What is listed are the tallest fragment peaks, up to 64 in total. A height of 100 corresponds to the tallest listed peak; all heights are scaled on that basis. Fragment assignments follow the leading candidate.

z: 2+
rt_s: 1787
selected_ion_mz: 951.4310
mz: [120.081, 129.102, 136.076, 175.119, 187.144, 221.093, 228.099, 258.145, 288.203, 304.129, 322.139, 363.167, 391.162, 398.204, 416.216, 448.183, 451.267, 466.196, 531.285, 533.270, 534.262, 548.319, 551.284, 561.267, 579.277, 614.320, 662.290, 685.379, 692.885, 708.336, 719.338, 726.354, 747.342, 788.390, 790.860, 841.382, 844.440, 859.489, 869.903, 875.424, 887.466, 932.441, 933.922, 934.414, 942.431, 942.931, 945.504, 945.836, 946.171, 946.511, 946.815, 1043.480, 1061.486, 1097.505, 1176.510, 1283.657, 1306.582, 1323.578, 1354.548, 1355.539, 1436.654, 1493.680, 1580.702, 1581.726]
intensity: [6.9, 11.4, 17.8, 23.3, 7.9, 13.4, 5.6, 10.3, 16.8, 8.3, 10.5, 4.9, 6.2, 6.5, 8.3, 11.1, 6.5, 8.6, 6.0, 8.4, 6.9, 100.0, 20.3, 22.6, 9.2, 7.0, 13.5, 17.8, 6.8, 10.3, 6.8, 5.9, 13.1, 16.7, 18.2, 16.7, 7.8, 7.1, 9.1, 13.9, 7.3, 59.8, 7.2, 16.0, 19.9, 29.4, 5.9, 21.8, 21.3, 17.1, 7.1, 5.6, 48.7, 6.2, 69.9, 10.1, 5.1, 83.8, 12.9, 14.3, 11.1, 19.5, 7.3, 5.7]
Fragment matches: {"y1": 175.119, "y2": 288.203, "y3": 451.267, "y4": 548.319, "y5": 685.379, "y6": 788.390, "y7": 875.424, "y8": 932.441, "y9": 1061.486, "y10": 1176.510, "y11": 1323.578, "y11^2": 662.290, "y12": 1436.654, "y13": 1493.680, "y13^2": 747.342, "y14": 1580.702, "y14^2": 790.860, "y16^2": 869.903, "b2": 221.093, "b3": 322.139, "b5": 466.196, "b6": 579.277, "b7": 726.354, "b8": 841.382, "b13": 1354.548, "y4-17": 531.285, "y9-18": 1043.480, "b3-18": 304.129, "b4-18": 391.162, "b5-18": 448.183, "b6-18": 561.267, "b7-18": 708.336, "a6": 551.284, "precursor-18^2": 942.431, "precursor-17^2": 942.931, "internal-SGL": 258.145, "imm(F)": 120.081, "imm(Y)": 136.076}
Peptide: YGTSGLFDEGSCHPYLR (0.99)
Calculated monoisotopic mass: 1900.8414 Da | Precursor mass error: +3.2 ppm | Intensity explained: 77% | Bond coverage: 16 of 16 | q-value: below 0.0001 | From protein: Glutamine amidotransferase class-II (Amuc_0458, B2UNI4) | Precursor neutral mass: 1900.847 Da | Stretches of unproven order: none

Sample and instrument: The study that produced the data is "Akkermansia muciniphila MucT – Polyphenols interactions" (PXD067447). The sample was obtained from Akkermansia muciniphila ATCC BAA-835. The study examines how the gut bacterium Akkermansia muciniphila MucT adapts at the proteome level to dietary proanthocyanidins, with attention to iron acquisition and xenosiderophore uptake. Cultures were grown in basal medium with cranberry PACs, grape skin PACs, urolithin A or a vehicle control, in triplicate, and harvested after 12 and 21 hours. Recorded for this sample: strain: MucT (ATCC BAA-835); material: cells; medium: basal medium; treatment: vehicle control; time: 21 h. The proteins were cleaved with trypsin. Recorded with HCD fragmentation (instrument: Orbitrap Exploris 480).